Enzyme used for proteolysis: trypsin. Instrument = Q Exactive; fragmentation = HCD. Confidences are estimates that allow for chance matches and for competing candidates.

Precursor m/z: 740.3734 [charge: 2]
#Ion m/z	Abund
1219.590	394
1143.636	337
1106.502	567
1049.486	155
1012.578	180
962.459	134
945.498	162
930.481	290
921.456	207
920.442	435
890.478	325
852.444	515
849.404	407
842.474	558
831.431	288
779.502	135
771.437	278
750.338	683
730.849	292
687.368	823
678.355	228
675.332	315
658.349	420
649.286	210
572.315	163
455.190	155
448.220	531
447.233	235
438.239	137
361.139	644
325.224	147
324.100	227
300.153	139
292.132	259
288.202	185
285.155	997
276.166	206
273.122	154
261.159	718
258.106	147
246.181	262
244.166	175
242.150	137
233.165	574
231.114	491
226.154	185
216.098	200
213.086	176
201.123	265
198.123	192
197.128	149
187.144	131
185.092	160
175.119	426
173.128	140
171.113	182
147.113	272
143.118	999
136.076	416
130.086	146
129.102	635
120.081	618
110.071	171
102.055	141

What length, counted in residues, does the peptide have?
Peptide length = 14 residues.

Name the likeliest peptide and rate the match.
IFLGEAVTSDSANR (confident)

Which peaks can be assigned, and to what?
102.055 -> E immonium | 120.081 -> F immonium | 175.119 -> y(1) | 233.165 -> a(2) | 258.106 -> int. GEA | 261.159 -> b(2) | 300.153 -> int. LGE | 447.233 -> y(4) | 649.286 -> y(6) | 750.338 -> y(7) | 849.404 -> y(8) | 920.442 -> y(9) | 1049.486 -> y(10) | 1106.502 -> y(11) | 1219.590 -> y(12)

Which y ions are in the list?
y1, y4, y6, y7, y8, y9, y10, y11 and y12.

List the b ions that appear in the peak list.
b2.

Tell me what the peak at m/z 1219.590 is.
m/z 1219.590 is y(12): the last 12 residues (LGEAVTSDSANR), charge 1+.